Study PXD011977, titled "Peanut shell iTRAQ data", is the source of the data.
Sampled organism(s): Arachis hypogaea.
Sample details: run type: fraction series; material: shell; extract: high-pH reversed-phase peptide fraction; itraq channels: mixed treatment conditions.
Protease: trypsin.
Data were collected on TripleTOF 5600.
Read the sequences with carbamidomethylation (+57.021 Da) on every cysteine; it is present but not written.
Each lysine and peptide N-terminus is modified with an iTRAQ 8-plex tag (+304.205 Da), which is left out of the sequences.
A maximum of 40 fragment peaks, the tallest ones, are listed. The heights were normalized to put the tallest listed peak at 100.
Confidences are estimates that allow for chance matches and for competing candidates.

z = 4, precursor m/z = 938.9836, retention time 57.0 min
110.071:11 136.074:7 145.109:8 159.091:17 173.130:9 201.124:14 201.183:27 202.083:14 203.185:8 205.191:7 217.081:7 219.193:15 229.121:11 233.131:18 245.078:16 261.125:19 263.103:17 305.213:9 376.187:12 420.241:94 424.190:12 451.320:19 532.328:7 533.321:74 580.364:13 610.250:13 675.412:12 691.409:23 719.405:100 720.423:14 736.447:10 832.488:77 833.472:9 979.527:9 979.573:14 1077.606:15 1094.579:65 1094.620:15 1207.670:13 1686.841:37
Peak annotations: y1+ +K (451.32), y2+ +E (580.36), y4+ +GV (736.45), y7+ +HGF (1077.61), y12+ (1686.84), b1+ +D (420.24), b2+ +I (533.32), b3+ +W (719.41), b4+ +I (832.49), b5+ +F (979.57), b6+ +D (1094.58), b7+ +I (1207.67), a3+ (691.41), internal SL-CO (173.13), internal SL (201.12), internal SN (202.08), internal DE-CO (217.08), internal DI (229.12), internal PY-CO (233.13), internal DE (245.08), internal PY (261.13), internal FD (263.10), internal IFD (376.19), internal PYY (424.19), internal PYYAD (610.25), imm(H) (110.07), imm(Y) (136.07), imm(W) (159.09), cleaved tag (305.21)
Hits:
  DIWIFDIDETSLSNLPYYADHGFGVEK - fairly confident
Calculated mass: 3751.8871 Da; Precursor error: +4.8 ppm; Intensity explained: 85%; Bonds covered: 12 of 26; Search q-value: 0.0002